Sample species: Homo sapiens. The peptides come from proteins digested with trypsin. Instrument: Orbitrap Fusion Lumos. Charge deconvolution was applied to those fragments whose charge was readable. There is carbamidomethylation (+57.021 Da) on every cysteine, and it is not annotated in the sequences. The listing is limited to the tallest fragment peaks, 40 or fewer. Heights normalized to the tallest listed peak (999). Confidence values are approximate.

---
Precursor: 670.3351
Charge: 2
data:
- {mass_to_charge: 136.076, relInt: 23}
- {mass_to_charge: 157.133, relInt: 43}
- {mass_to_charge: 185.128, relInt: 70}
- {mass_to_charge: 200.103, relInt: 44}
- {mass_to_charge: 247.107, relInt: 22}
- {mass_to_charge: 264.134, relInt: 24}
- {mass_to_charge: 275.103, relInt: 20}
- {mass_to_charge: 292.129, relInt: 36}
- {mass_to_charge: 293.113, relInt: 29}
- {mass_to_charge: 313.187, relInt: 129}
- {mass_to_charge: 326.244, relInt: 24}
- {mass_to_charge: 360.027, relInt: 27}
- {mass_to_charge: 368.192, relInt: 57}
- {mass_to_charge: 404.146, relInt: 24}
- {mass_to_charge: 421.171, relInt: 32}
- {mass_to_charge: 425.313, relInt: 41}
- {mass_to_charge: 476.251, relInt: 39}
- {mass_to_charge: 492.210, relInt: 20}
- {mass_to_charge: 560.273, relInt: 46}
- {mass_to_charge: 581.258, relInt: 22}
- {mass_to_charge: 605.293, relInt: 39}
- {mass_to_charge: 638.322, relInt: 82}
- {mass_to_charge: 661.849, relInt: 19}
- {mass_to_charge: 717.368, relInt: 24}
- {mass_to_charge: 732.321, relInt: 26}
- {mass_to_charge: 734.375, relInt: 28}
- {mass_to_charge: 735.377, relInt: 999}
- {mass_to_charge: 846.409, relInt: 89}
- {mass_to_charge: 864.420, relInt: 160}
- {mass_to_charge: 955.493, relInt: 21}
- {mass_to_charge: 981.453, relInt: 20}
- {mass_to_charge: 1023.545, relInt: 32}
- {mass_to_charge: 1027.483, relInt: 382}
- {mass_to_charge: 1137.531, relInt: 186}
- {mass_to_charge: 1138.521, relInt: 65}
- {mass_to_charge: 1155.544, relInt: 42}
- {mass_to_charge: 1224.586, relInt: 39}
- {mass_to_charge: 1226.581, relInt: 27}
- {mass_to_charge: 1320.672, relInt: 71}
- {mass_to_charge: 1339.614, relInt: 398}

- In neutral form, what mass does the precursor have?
  1338.656 Da, from (m/z − 1.00728) × 2.

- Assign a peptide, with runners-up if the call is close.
  LAQYEPPQEEK(+8.01)
Match confidence: near certain

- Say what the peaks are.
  {"136.08": "Y immonium", "157.13": "a2", "185.13": "b2", "200.10": "int(AQ)", "264.13": "int(QY-CO)", "275.10": "int(YE-H2O)", "292.13": "int(QY)", "293.11": "int(YE)", "313.19": "b3", "368.19": "y6^2", "421.17": "int(QYE)", "476.25": "b4", "492.21": "int(AQYE)", "581.26": "int(PPQEE)", "605.29": "b5", "638.32": "y5", "717.37": "y6-H2O", "735.38": "y6", "846.41": "y7-H2O", "864.42": "y7", "1027.48": "y8", "1137.53": "y9-H2O", "1138.52": "y9-NH3", "1155.54": "y9", "1226.58": "y10"}

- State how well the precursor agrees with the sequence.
  We calculate m/z 670.3346, so the error is +0.7 ppm.

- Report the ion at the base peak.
  The peak at m/z 735.377 comes from y6, that is, the last 6 residues (PPQEEK), charge 1+.

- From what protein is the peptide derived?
  c-Myc-binding protein (MYCBP, Q99417), residues 90 to 100.